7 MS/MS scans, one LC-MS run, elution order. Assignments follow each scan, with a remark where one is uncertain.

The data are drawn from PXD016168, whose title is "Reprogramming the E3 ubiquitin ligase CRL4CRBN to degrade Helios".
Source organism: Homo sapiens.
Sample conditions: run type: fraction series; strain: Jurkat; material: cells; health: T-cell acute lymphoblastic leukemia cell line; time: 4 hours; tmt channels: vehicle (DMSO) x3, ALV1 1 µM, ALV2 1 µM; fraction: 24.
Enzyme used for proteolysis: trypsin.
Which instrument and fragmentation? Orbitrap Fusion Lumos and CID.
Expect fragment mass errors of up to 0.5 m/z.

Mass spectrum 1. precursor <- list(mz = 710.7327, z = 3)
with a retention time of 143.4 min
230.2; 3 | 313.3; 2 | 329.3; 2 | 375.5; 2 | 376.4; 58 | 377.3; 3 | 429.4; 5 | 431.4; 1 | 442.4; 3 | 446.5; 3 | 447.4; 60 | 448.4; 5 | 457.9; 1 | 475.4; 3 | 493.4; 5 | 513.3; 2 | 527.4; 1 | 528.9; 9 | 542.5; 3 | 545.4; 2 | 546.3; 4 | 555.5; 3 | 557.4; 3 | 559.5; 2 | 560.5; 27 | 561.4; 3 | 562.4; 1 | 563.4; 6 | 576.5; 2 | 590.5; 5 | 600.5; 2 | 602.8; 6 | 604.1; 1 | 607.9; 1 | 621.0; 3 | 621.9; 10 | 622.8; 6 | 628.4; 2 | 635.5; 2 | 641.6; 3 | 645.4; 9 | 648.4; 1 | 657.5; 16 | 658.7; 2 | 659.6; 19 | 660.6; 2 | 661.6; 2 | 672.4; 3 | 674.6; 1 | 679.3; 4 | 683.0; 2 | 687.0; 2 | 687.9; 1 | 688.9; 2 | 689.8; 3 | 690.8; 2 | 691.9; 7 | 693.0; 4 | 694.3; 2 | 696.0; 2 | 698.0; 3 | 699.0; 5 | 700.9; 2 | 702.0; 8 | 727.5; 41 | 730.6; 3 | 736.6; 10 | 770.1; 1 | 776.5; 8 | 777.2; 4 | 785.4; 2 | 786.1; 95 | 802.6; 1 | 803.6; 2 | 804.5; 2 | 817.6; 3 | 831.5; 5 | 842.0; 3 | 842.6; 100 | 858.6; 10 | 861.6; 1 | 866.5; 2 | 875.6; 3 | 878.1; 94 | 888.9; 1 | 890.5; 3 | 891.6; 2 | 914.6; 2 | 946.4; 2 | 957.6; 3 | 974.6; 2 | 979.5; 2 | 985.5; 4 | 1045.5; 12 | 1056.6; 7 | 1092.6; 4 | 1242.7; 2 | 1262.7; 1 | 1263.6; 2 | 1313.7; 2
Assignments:
mz,ion
376.4,y1
377.3,y1 isotope
429.4,y2-H2O
447.4,y2
448.4,y2 isotope
528.9,b8^2+ or y9-H2O^2+
542.5,y3-H2O
557.4,b9^2+
560.5,y3
561.4,y3 isotope
621.9,b10^2+
657.5,b11^2+
659.6,y4
660.6,y4 isotope
727.5,b13-H2O^2+
736.6,b13^2+
786.1,b14^2+
817.6,y6
842.6,b15^2+
878.1,b16^2+
914.6,b6
957.6,a7
985.5,b7
1056.6,b8
1242.7,b10
1313.7,b11
Shortlist:
1) [+229.1629]-AEQINQ[+0.9840]AAGEASAVLAK[+229.1629] (prob. 0.55)
2) [+229.1629]-AEQ[+0.9840]INQAAGEASAVLAK[+229.1629] (prob. 0.35)
3) [+229.1629]-AEQIN[+0.9840]QAAGEASAVLAK[+229.1629] (prob. 0.05)
Localization is not certain.

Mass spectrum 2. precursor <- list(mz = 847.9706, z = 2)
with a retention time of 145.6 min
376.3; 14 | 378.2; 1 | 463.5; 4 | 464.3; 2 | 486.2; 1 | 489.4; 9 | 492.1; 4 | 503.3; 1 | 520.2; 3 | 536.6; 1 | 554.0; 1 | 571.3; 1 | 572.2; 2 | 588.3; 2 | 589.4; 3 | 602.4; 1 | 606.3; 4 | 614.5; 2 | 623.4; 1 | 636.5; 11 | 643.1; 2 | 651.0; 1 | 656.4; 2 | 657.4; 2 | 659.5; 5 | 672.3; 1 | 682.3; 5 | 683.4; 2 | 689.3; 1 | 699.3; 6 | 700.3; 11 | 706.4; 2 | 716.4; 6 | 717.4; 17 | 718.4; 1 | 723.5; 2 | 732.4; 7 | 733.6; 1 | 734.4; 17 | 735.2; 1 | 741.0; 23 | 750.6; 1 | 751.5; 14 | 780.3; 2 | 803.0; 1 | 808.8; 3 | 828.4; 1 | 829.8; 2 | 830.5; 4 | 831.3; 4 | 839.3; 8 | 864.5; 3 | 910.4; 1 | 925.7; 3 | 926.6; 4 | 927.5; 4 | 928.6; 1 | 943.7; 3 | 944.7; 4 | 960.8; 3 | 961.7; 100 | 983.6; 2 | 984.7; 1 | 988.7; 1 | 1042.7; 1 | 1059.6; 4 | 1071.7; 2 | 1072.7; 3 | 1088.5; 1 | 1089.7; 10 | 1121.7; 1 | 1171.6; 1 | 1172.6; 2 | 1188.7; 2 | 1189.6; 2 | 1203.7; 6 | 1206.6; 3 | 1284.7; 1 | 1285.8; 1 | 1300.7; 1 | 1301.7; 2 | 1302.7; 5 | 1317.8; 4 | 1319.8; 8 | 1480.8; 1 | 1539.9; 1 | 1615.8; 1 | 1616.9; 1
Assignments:
mz,ion
376.3,y1
489.4,y2
588.3,b5-H2O
589.4,b5-NH3
606.3,b5
636.5,y3
659.5,y9^2+
716.4,b6-H2O
717.4,b6-NH3
718.4,b6-NH3 isotope
734.4,b6
735.2,b6 isotope
741.0,y10^2+
751.5,y4
839.3,p-H2O^2+
864.5,y5
926.6,b8-H2O
943.7,y6-H2O
961.7,y6
1059.6,b9
1072.7,y7-NH3
1089.7,y7
1189.6,b10-NH3
1203.7,y8
1206.6,b10
1302.7,b11-NH3
1317.8,y9
1319.8,b11
Shortlist:
1) TLYNNQPIDFLK[+229.1629] (prob. 0.99)
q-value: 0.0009; Residues whose order the peaks leave open: T1-L2

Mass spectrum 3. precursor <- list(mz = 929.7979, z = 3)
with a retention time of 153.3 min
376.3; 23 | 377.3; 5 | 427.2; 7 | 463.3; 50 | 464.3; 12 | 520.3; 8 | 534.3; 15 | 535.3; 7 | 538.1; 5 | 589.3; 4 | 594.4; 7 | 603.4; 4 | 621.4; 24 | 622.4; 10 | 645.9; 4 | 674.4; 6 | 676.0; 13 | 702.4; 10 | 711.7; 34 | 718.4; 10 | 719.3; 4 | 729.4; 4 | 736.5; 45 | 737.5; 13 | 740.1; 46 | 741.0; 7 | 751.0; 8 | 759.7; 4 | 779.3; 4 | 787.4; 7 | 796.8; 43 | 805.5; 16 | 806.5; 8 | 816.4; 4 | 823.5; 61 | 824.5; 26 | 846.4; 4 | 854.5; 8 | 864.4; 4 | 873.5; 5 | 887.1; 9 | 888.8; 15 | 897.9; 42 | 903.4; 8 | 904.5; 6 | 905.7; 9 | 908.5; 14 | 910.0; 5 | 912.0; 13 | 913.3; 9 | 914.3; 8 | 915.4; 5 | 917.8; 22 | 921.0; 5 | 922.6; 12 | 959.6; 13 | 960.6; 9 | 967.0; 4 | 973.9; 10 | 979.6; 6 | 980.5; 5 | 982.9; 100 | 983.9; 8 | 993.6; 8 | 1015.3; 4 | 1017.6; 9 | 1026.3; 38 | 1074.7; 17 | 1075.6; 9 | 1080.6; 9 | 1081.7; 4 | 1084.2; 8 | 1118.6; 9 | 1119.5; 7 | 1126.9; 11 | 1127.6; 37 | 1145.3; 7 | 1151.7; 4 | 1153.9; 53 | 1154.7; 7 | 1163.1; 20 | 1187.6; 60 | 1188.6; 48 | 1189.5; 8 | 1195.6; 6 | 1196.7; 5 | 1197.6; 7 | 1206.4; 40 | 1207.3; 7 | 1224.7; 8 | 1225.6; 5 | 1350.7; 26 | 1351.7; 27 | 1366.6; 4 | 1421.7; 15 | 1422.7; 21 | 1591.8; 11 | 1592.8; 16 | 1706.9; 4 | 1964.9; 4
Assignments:
mz,ion
376.3,y1
377.3,y1 isotope
463.3,y2
464.3,y2 isotope
534.3,y3
535.3,y3 isotope
603.4,y4-H2O
621.4,y4
622.4,y4 isotope
645.9,y11-H2O^2+
676.0,b10^2+
702.4,b4 or b11-H2O^2+
711.7,b11^2+
718.4,y5-H2O
719.3,y5-H2O isotope
736.5,y5
737.5,y5 isotope
740.1,b12^2+
787.4,b13-H2O^2+
796.8,b13^2+
805.5,y6-H2O
823.5,y6
824.5,y6 isotope
846.4,b6
897.9,b15^2+
905.7,y16-H2O^2+
922.6,y7
959.6,b7
960.6,b7 isotope
982.9,b17^2+
993.6,y8
1026.3,b18^2+
1074.7,b19-H2O^2+ or b8
1080.6,y9
1081.7,y9 isotope
1126.9,b20^2+
1153.9,b21-H2O^2+
1187.6,b9
1188.6,b9 isotope
1195.6,y10
1196.7,y10 isotope
1206.4,b22^2+
1350.7,b10
1351.7,b10 isotope
1421.7,b11
1591.8,b13
1706.9,b14
Shortlist:
1) [+229.1629]-NNDEGSLDIYAGLDSAVSDSASK[+229.1629] picked at isotope +1 (prob. 0.70)
2) [+229.1629]-N[+0.9840]NDEGSLDIYAGLDSAVSDSASK[+229.1629] (prob. 0.15)
3) [+229.1629]-NN[+0.9840]DEGSLDIYAGLDSAVSDSASK[+229.1629] (prob. 0.10)
Deamidation and a 13C precursor both add about 1 Da.

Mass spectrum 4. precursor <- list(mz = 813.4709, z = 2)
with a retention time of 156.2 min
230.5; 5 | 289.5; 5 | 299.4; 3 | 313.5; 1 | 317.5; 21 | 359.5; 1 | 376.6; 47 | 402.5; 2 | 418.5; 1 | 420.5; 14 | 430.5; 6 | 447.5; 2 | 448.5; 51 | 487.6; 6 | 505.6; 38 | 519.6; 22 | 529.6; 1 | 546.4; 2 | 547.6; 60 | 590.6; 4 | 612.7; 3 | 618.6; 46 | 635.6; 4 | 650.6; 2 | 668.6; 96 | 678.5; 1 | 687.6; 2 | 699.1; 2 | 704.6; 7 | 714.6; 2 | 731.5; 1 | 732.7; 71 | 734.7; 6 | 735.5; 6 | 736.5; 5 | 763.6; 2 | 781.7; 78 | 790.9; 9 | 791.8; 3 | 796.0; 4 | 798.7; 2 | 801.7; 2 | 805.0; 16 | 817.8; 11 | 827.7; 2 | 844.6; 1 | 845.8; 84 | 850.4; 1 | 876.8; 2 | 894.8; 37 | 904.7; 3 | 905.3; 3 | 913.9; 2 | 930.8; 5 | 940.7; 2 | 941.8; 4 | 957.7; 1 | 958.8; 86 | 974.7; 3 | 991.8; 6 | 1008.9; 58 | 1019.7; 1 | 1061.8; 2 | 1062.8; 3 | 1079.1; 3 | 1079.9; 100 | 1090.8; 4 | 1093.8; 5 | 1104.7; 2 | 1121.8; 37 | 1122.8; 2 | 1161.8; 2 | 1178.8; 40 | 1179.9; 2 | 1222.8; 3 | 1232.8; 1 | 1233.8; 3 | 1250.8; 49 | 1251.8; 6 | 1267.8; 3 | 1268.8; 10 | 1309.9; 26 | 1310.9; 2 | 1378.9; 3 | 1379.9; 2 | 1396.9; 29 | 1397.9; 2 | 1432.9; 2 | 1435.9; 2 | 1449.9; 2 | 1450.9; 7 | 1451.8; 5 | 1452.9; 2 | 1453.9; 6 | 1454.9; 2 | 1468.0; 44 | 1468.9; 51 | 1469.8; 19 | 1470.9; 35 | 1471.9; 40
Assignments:
mz,ion
289.5,a1
317.5,b1
376.6,y1
420.5,a2
430.5,b2-H2O
448.5,b2
487.6,y2-H2O
505.6,y2
519.6,a3
547.6,b3
590.6,a4
618.6,b4
650.6,y3-H2O
668.6,y3
704.6,a5
714.6,b5-H2O
732.7,b5
763.6,y4-H2O
781.7,y4
817.8,a6
845.8,b6
876.8,y5-H2O
894.8,y5
930.8,a7
941.8,b7-NH3
958.8,b7
991.8,y6-NH3
1008.9,y6
1062.8,y7-NH3
1079.9,y7
1121.8,b8
1122.8,b8 isotope
1178.8,y8
1179.9,y8 isotope
1233.8,b9-NH3
1250.8,b9
1251.8,b9 isotope
1309.9,y9
1310.9,y9 isotope
Shortlist:
1) [+229.1629]-SMVANLLYEK[+229.1629] (prob. 0.99)
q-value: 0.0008; Residues whose order the peaks leave open: none

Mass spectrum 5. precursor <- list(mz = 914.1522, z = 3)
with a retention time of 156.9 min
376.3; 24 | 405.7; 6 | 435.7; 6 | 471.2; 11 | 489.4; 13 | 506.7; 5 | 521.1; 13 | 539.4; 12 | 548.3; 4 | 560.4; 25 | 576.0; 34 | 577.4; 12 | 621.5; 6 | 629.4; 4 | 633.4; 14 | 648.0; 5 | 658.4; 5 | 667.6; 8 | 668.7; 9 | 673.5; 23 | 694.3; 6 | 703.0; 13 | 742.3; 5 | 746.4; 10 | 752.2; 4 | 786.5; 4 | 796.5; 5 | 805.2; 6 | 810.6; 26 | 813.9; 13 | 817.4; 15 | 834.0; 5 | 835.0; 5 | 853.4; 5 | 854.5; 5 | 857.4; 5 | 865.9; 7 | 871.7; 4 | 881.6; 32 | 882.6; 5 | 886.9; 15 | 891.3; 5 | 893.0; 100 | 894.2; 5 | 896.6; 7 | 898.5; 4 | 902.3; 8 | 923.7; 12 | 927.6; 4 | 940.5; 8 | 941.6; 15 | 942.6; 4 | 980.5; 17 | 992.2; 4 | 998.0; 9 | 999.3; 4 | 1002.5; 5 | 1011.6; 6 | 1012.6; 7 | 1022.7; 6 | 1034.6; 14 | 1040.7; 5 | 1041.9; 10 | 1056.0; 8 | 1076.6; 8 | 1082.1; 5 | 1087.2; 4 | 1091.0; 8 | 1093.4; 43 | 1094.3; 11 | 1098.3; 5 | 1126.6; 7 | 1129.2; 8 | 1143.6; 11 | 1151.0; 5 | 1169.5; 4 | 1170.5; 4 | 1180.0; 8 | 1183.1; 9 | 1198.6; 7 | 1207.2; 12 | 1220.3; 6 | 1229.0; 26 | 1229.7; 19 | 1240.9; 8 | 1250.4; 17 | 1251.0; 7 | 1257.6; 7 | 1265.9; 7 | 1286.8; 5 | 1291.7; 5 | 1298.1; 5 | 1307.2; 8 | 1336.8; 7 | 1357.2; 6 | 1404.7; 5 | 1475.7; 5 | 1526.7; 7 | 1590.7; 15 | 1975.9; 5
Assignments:
mz,ion
376.3,y1
489.4,y2
560.4,y3
576.0,y9^2+
633.4,y10^2+ or b4
668.7,y11^2+
673.5,y4
703.0,b10^2+
746.4,b5
810.6,y5
817.4,b6
923.7,y6
980.5,b7
998.0,y16^2+
1022.7,y7
1034.6,b17^2+
1082.1,b18-H2O^2+
1091.0,b18^2+
1098.3,y18^2+
1143.6,b8
1183.1,b20^2+
1198.6,y20^2+
1229.7,a9
1257.6,b9
1265.9,y10
1336.8,y11
1404.7,b10
1475.7,b11
1590.7,b12
Shortlist:
1) [+229.1629]-DSNSLAYYNM[+15.9949]AN[+0.9840]GAVIHLALK[+229.1629] (prob. 0.99)
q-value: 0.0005; Residues whose order the peaks leave open: S2-N3, S4-L5, G13-A14

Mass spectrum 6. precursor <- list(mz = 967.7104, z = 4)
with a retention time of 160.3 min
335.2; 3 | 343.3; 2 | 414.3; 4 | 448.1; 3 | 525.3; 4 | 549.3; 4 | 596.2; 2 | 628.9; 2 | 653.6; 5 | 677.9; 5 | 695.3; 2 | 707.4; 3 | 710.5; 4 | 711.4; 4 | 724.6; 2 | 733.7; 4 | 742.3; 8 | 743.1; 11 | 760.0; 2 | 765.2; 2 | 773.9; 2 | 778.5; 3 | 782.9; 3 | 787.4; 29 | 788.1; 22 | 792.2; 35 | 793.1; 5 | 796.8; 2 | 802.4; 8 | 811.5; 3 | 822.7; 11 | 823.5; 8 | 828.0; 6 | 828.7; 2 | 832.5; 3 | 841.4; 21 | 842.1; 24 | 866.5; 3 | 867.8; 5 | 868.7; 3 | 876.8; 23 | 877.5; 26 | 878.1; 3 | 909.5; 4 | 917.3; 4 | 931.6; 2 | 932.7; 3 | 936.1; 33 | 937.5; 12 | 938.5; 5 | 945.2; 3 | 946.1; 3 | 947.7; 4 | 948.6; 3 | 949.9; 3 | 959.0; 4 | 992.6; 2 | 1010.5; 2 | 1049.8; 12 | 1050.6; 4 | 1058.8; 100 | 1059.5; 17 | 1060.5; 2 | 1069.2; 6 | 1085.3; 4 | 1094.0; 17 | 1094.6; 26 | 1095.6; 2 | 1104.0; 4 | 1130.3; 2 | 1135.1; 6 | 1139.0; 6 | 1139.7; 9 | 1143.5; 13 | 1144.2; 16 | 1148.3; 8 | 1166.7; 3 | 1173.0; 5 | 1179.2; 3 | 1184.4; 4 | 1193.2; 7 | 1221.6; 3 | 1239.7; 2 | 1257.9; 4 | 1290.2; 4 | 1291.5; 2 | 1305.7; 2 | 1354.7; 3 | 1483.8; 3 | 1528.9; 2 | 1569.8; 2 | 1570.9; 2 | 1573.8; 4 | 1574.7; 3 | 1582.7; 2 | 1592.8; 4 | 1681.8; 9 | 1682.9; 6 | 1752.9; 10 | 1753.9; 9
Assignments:
mz,ion
335.2,y2
343.3,b1
414.3,b2
448.1,y3
549.3,y4
707.4,y6
724.6,b6-H3PO4
787.4,y16^2+
792.2,b14^2+
811.5,b7-H3PO4
841.4,b15^2+
876.8,b17-H3PO4^2+ or b16^2+
909.5,b7
937.5,y8
938.5,y8 isotope
1010.5,b8
1049.8,y22-H2O^2+
1058.8,y22^2+
1094.0,y23^2+
1143.5,y24^2+ or b11-H3PO4
1193.2,y25^2+
1354.7,b12
1483.8,b13
1573.8,y16
1574.7,y16 isotope
1582.7,b14
1681.8,b15
1682.9,b15 isotope
1752.9,b16
1753.9,b16 isotope
Shortlist:
1) [+229.1629]-LAS[+79.9663]PSGSTSSGLEVVAPEGTSAPGGGPGTLDDSATIC[+57.0215]R (prob. 0.55)
2) [+229.1629]-LASPS[+79.9663]GSTSSGLEVVAPEGTSAPGGGPGTLDDSATIC[+57.0215]R (prob. 0.25)
3) [+229.1629]-LASPSGS[+79.9663]TSSGLEVVAPEGTSAPGGGPGTLDDSATIC[+57.0215]R (prob. 0.10)
Localization is not certain.

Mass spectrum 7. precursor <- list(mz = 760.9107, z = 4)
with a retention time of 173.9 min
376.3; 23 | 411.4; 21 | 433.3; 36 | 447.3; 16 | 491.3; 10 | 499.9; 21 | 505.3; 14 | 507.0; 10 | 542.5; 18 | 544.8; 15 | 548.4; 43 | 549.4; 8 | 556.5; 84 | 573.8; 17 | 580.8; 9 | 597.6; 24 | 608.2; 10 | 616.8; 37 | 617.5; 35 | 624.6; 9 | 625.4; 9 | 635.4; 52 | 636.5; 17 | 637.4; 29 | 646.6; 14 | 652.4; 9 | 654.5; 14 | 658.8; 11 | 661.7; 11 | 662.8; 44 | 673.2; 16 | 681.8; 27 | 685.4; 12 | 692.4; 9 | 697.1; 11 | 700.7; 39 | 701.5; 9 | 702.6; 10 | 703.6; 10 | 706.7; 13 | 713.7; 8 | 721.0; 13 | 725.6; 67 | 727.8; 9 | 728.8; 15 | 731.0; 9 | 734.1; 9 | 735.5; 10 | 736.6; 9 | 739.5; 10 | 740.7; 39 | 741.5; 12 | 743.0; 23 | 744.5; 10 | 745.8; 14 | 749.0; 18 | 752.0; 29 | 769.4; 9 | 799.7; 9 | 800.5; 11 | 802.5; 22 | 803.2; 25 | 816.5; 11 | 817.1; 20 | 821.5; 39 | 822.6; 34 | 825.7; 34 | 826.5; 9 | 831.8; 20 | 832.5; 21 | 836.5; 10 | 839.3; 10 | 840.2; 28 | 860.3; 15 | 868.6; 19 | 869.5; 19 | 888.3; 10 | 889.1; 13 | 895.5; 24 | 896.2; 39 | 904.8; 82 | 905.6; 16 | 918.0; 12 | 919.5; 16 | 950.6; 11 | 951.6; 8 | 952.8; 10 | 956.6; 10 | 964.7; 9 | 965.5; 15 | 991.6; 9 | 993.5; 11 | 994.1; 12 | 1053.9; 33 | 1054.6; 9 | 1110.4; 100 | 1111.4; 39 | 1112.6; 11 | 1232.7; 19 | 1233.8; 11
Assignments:
mz,ion
376.3,y1
433.3,y2
499.9,b8^2+
548.4,y3
549.4,y3 isotope
556.5,b9^2+
635.4,y4
636.5,y4 isotope
725.6,b12^2+
821.5,y5
825.7,b14^2+
826.5,b6
904.8,b16^2+
991.6,y7
1053.9,b20^2+
1110.4,b21^2+
1232.7,y10
1233.8,y10 isotope
Shortlist:
1) [+229.1629]-THSGLTDGIPLQSISAPGSGIWSDGK[+229.1629] picked at isotope +1 (prob. 0.95)
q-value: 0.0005; Residues whose order the peaks leave open: T1-T6, D7-G8, P10-Q12, S13-I14, S15-A16, P17-S19